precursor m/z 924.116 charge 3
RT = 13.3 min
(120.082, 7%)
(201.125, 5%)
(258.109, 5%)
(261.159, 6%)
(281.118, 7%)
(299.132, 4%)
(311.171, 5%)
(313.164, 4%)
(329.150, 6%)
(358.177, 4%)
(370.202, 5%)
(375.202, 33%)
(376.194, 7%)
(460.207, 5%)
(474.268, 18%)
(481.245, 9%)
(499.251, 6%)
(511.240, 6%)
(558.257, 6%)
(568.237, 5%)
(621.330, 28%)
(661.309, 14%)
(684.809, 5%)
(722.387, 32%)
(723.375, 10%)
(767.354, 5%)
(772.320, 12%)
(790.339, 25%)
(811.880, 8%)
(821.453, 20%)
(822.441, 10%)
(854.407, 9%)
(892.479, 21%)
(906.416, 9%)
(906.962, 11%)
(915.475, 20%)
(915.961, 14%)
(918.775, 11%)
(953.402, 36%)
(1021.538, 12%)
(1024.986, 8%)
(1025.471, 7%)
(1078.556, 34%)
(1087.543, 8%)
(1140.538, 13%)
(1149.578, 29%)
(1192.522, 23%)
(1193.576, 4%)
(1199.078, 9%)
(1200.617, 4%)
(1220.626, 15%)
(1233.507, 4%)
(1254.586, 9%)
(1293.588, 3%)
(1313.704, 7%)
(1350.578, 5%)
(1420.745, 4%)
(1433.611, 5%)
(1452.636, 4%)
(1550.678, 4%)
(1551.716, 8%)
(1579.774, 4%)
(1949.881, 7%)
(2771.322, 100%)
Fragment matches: immonium F at 120.082, int(VT) at 201.125, int(AGE) at 258.109, y2 at 261.159, y5 2+ at 311.171, y3-NH3 at 358.177, y3 at 375.202, y4 at 474.268, int(LGFY) at 481.245, int(PSNVT) at 499.251, b7-H2O at 568.237, y5 at 621.330, y6 at 722.387, b9-H2O at 772.320, b9 at 790.339, y7 at 821.453, y8 at 892.479, b10 at 953.402, y9 at 1021.538, y10 at 1078.556, y11 at 1149.578, y12 at 1220.626, b13-H2O at 1233.507, b14 at 1350.578, y14 at 1420.745, b15-H2O at 1433.611, b21 at 1949.881
Peptide: GADDGGLGFYPSNVTVAAGEAVTFVNNK
Estimated confidence: 99%
Modifications: none; Chemical formula: C122H184N32O42; Explained intensity: 50%; Bond coverage: 14 of 27; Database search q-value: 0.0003; Order not shown by the fragments: G1-F9, P11-V14, T15-V16, N27-K28

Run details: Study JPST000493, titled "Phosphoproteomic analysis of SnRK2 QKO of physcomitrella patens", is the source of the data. Sample details: organism: Physcomitrella patens. The peptides result from digestion with trypsin. Data were collected on TripleTOF 5600.